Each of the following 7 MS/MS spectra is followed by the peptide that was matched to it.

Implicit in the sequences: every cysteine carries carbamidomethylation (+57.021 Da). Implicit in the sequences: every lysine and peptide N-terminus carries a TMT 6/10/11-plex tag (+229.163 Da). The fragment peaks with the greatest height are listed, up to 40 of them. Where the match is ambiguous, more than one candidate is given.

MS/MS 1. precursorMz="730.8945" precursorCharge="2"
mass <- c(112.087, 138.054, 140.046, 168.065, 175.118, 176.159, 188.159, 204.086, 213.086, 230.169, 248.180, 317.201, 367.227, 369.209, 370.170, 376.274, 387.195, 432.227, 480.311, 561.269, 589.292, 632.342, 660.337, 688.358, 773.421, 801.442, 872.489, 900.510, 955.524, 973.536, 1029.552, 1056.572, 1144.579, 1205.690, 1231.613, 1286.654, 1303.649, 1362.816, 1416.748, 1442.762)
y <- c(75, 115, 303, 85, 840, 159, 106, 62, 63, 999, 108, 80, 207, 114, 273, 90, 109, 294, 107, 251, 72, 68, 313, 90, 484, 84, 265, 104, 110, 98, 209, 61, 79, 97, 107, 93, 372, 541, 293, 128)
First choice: SDEVLVTTPDR (confident)
Mass error: +1.6 ppm
From protein: Group XV phospholipase A2 (NEMVEDRAFT_v1g192479, A7SQQ2)
Order not fixed by the main ion series: P9-D10
Identified fragments:
175.12  y1
387.20  y3
589.29  y5
688.36  y6
801.44  y7
900.51  y8
1029.55  y9
1144.58  y10
317.20  b1
432.23  b2
561.27  b3
660.34  b4
773.42  b5
872.49  b6
973.54  b7
1286.65  b10
370.17  y3-NH3
955.52  b7-H2O
1056.57  b8-H2O
632.34  a4
213.09  int(PD)
112.09  R-NH3 immonium
230.17  cleaved tag

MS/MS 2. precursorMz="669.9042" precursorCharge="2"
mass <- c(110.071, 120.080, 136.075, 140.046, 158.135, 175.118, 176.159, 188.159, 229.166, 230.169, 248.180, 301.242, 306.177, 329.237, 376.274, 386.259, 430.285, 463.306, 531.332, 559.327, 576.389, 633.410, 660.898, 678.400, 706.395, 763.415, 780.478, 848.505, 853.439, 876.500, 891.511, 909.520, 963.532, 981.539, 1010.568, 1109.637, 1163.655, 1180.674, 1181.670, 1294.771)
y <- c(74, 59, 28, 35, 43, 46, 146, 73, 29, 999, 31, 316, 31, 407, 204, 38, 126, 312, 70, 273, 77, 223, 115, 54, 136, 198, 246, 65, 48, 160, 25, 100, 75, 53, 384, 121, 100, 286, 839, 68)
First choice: VTEFGISK (confident)
Mass error: -1.6 ppm
From protein: Glucose-6-phosphate isomerase (NEMVEDRAFT_v1g189712, A7SGU1)
Order not fixed by the main ion series: none
Identified fragments:
376.27  y1
463.31  y2
576.39  y3
633.41  y4
780.48  y5
909.52  y6
1010.57  y7
329.24  b1
430.29  b2
559.33  b3
706.40  b4
763.42  b5
876.50  b6
963.53  b7
891.51  y6-H2O
301.24  a1
531.33  a3
678.40  a4
848.51  a6
660.90  prec-H2O^2
120.08  F immonium
230.17  cleaved tag

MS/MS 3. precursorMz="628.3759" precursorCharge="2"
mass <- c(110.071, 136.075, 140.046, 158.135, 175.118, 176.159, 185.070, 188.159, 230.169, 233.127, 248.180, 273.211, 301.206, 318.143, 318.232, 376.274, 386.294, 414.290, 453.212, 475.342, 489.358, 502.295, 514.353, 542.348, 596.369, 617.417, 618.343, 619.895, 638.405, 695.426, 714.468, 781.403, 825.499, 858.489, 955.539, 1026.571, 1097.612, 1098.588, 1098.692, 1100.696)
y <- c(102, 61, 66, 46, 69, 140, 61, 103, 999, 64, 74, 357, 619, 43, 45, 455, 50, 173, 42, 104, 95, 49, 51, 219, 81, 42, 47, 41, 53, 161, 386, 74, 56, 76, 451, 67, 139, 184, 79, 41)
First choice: APYGYVK (confident)
Mass error: -0.4 ppm
From protein: GH18 domain-containing protein (NEMVEDRAFT_v1g177213, A7RFM3)
Order not fixed by the main ion series: none
Identified fragments:
376.27  y1
475.34  y2
638.41  y3
695.43  y4
858.49  y5
955.54  y6
301.21  b1
618.34  b4
781.40  b5
273.21  a1
318.14  int(PYG)
136.08  Y immonium
230.17  cleaved tag

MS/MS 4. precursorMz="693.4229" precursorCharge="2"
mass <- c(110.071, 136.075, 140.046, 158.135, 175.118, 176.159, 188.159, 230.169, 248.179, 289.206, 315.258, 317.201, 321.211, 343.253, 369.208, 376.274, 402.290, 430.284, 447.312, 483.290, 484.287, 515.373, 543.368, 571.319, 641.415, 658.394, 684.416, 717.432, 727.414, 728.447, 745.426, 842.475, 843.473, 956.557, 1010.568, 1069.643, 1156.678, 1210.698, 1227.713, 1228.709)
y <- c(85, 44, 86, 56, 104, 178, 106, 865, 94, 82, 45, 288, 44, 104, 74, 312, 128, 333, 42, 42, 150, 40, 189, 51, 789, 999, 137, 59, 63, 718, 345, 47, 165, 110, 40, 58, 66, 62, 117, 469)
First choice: SLLDSPPAK (confident)
Mass error: -1.4 ppm
From protein: Death domain-containing protein (NEMVEDRAFT_v1g215379, A7SPE5)
Order not fixed by the main ion series: none
Identified fragments:
376.27  y1
447.31  y2
641.42  y4
321.21  y4^2
728.45  y5
843.47  y6
956.56  y7
1069.64  y8
317.20  b1
430.28  b2
543.37  b3
658.39  b4
745.43  b5
842.48  b6
1010.57  b8
727.41  b5-H2O
289.21  a1
402.29  a2
515.37  a3
717.43  a5
684.42  prec-H2O^2
230.17  cleaved tag

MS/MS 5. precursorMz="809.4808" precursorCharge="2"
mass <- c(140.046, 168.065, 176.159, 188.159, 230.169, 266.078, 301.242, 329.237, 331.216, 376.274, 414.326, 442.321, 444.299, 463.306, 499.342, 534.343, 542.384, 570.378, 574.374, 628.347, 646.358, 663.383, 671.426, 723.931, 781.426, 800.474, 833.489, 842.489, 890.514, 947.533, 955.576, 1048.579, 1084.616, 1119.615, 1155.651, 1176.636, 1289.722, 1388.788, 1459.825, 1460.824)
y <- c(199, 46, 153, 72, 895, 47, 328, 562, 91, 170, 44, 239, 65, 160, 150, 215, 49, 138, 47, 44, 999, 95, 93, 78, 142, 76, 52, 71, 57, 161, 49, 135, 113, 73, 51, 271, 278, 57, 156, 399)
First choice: VIGATGGGLEASK (confident)
Mass error: -2.0 ppm
From protein: Uncharacterized protein (NEMVEDRAFT_v1g246196, A7SMH2)
Order not fixed by the main ion series: none
Identified fragments:
376.27  y1
463.31  y2
534.34  y3
663.38  y4
833.49  y6
890.51  y7
947.53  y8
1048.58  y9
1119.62  y10
1176.64  y11
1289.72  y12
329.24  b1
442.32  b2
499.34  b3
570.38  b4
671.43  b5
842.49  b8
955.58  b9
1084.62  b10
1155.65  b11
646.36  y4-NH3
301.24  a1
414.33  a2
542.38  a4
800.47  prec-H2O^2
230.17  cleaved tag

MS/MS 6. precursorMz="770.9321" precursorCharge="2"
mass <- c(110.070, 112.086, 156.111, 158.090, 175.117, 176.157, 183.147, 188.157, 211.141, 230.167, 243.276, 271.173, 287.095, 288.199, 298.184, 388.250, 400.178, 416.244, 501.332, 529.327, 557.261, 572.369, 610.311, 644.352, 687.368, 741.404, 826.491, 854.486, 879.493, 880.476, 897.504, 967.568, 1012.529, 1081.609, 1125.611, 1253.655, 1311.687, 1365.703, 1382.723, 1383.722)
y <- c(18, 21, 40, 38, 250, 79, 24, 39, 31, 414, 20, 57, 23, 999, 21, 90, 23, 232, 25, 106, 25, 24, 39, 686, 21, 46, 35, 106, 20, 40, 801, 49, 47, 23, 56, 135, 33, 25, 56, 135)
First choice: WLDPLLNGDIR (confident)
Mass error: -7.5 ppm
From protein: Acyl-CoA dehydrogenase family member 11 (NEMVEDRAFT_v1g164768, A7S026)
Order not fixed by the main ion series: G8-D9
Identified fragments:
175.12  y1
288.20  y2
687.37  y6
897.50  y8
1012.53  y9
1125.61  y10
416.24  b1
529.33  b2
644.35  b3
741.40  b4
854.49  b5
967.57  b6
1081.61  b7
1253.66  b9
158.09  y1-NH3
271.17  y2-NH3
557.26  y5-NH3
879.49  y8-H2O
880.48  y8-NH3
388.25  a1
501.33  a2
826.49  a5
183.15  int(PL-CO)
211.14  int(PL)
287.10  int(NGD)
400.18  int(LNGD)
610.31  int(PLLNGD)
112.09  R-NH3 immonium
230.17  cleaved tag

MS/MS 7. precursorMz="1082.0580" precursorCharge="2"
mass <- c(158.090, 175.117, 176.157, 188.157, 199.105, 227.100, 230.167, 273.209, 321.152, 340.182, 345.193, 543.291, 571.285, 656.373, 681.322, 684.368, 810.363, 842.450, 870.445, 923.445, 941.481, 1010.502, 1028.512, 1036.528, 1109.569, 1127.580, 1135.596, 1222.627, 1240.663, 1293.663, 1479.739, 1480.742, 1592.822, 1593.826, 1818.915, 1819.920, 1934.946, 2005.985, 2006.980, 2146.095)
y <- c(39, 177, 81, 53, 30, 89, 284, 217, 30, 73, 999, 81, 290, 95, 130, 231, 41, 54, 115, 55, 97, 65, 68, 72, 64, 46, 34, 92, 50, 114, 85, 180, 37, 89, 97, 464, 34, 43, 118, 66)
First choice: DPELWASVLLETNQYR (confident)
Mass error: -9.1 ppm
From protein: Clathrin heavy chain (NEMVEDRAFT_v1g163153, A7RVC0)
Order not fixed by the main ion series: P2-E3, T12-Y15
Identified fragments:
175.12  y1
681.32  y5
810.36  y6
923.45  y7
1036.53  y8
1135.60  y9
1222.63  y10
1293.66  y11
1479.74  y12
1592.82  y13
1818.92  y15
345.19  b1
571.29  b3
684.37  b4
870.45  b5
941.48  b6
1028.51  b7
1127.58  b8
1240.66  b9
158.09  y1-NH3
321.15  y2-NH3
1010.50  b7-H2O
1109.57  b8-H2O
543.29  a3
656.37  a4
842.45  a5
199.11  int(PE-CO)
227.10  int(PE)
340.18  int(PEL)
230.17  cleaved tag

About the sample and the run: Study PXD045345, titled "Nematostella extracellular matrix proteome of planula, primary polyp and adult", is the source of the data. Material from Nematostella vectensis was analysed. The enzyme used for digestion was trypsin. Recorded on Q Exactive.